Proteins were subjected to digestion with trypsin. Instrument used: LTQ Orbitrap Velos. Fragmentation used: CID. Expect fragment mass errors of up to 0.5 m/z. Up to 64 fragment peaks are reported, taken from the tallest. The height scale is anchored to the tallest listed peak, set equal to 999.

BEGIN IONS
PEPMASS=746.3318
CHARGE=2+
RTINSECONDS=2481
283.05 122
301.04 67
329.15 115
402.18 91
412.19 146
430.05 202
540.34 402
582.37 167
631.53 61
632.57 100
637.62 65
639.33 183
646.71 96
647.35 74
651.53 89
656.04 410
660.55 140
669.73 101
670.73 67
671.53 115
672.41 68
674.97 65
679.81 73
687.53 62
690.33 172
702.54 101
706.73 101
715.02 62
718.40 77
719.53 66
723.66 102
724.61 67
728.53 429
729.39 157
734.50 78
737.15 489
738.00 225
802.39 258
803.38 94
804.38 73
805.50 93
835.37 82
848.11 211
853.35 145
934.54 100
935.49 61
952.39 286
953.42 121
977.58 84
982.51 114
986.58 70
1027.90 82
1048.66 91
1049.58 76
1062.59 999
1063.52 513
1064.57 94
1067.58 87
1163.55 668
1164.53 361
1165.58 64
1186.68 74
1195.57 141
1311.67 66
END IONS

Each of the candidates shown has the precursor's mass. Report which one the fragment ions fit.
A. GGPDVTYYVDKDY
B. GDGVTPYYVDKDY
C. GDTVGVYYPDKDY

Answer: B, GDGVTPYYVDKDY.

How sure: secure
Peak labels: 540.34 (y4), 639.33 (y5), 802.39 (y6), 1062.59 (y8), 1163.55 (y9), 582.37 (y9++), 660.55 (y11++), 329.15 (b4), 690.33 (b7), 853.35 (b8), 952.39 (b9), 1067.58 (b10), 1195.57 (b11), 656.04 (b12++), 412.19 (b5-H2O), 835.37 (b8-H2O), 934.54 (b9-H2O), 301.04 (a4), 402.18 (a5), 737.15 (precursor-H2O++), 803.38 (y6 iso1), 935.49 (b9-H2O iso1), 953.42 (b9 iso1), 1063.52 (y8 iso1), 1164.53 (y9 iso1)